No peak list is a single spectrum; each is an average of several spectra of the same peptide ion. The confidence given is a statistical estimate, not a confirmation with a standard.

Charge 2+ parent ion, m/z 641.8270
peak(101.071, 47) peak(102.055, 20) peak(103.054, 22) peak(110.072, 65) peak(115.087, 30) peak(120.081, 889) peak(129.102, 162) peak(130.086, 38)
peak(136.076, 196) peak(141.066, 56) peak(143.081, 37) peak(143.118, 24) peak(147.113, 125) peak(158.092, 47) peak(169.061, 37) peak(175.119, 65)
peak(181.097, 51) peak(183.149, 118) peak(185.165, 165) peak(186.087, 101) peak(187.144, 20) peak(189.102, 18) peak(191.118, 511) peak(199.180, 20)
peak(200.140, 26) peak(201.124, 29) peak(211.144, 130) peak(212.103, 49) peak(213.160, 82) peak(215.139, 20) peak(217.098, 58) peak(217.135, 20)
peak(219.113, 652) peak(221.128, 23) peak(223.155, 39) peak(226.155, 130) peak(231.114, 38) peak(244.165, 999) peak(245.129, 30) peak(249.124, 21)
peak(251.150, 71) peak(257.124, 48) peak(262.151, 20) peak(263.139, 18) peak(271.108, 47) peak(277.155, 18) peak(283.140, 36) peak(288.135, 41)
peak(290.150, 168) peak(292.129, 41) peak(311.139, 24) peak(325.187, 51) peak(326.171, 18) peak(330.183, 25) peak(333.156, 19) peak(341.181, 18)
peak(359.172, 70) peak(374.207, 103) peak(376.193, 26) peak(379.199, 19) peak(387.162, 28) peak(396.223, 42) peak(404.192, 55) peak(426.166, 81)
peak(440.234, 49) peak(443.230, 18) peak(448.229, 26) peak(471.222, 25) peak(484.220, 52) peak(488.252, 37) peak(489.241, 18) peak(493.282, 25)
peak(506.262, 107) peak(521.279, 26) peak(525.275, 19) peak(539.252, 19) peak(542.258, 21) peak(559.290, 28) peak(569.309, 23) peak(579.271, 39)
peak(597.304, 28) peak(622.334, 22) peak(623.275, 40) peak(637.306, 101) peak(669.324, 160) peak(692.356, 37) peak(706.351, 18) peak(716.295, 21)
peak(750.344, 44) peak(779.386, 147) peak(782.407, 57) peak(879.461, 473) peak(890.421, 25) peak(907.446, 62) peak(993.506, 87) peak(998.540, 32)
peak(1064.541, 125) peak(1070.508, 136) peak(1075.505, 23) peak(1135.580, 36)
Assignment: FAANPLYFDPK
Assignment confidence: firm, 99%
Theoretical neutral mass: 1281.6394 Da
Matched intensity: 73%
Bond coverage: 9 of 10
Protein's organism: Escherichia coli
Order taken from the database: F8-D9
Annotation:
115.087 → internal AA-28
120.081 → F immonium
129.102 → y1-18
130.086 → y1-17
136.076 → Y immonium
143.081 → internal AA
147.113 → y1
158.092 → internal AN-28
183.149 → internal PL-28
186.087 → internal AN
191.118 → a2
211.144 → internal PL
212.103 → internal NP
219.113 → b2
226.155 → y2-18
244.165 → y2
257.124 → internal AAN
277.155 → internal LY
283.140 → internal ANP
290.150 → b3
311.139 → internal YF
325.187 → internal NPL
341.181 → y3-18
374.207 → internal PLY
376.193 → a4
387.162 → b4-17
396.223 → internal ANPL
404.192 → b4
426.166 → internal YFD
440.234 → y7^2+
484.220 → b5-17
488.252 → y4-18
506.262 → y4
521.279 → internal PLYF
539.252 → internal LYFD
559.290 → y10-18^2+
597.304 → b6-17
669.324 → y5
782.407 → y6
879.461 → y7
993.506 → y8
1064.541 → y9
1135.580 → y10

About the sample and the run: In terms of species, the sample is from Escherichia coli. These are HCD spectra.